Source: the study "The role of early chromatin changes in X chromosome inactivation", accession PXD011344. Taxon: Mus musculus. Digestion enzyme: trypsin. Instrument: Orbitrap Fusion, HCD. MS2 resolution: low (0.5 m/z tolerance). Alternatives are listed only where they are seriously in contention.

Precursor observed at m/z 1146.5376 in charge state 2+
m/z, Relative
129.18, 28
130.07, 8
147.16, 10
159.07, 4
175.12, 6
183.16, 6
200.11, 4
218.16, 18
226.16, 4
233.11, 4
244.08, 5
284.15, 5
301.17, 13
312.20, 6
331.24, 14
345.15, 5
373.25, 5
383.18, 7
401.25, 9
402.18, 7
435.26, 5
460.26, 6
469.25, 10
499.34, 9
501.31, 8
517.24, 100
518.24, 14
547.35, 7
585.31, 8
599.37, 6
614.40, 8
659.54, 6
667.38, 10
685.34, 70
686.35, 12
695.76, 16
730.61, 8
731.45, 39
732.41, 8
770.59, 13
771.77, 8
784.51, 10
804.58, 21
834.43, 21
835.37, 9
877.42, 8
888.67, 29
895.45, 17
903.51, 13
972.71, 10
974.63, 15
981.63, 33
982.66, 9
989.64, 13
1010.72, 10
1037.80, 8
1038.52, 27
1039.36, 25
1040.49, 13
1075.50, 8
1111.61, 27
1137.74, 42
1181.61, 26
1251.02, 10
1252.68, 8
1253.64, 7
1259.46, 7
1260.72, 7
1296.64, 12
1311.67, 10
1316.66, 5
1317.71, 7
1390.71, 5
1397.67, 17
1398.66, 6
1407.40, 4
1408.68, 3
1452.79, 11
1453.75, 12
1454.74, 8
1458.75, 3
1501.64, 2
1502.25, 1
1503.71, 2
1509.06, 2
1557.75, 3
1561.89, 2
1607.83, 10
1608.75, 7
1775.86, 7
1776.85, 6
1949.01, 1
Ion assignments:
- y1-H2O, 129.18
- y1, 147.16
- y2, 218.16
- y3, 331.24
- b3, 345.15
- b4, 402.18
- y4, 460.26
- b5-H2O, 499.34
- b5, 517.24
- b5 13C, 518.24
- y5, 547.35
- b6, 614.40
- b7-H2O, 667.38
- b7, 685.34
- b7 13C, 686.35
- y7, 731.45
- y7 13C, 732.41
- y15(2+), 804.58
- y8, 834.43
- y8 13C, 835.37
- b9-H2O, 877.42
- y17(2+), 888.67
- b9, 895.45
- y19(2+), 974.63
- y9 or b19(2+), 981.63
- b11, 1111.61
- prec-H2O(2+), 1137.74
- y11, 1181.61
- y12, 1296.64
- b13, 1311.67
- y13, 1397.67
- y13 13C, 1398.66
- b14, 1458.75
- y15, 1607.83
- y15 13C, 1608.75
- y17, 1775.86
- y17 13C, 1776.85
Likeliest peptide: TDKGDPAPITDAEFCPSSEIAK (very high)
Calculated monoisotopic mass: 2291.0627 Da
Cleavages seen: 16 of 21
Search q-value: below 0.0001
Source protein: Pleckstrin homology domain-containing family G member 3 (Plekhg3, Q4VAC9)
Residues whose order the peaks leave open: T1-K3, P8-I9, A12-E13, P16-S17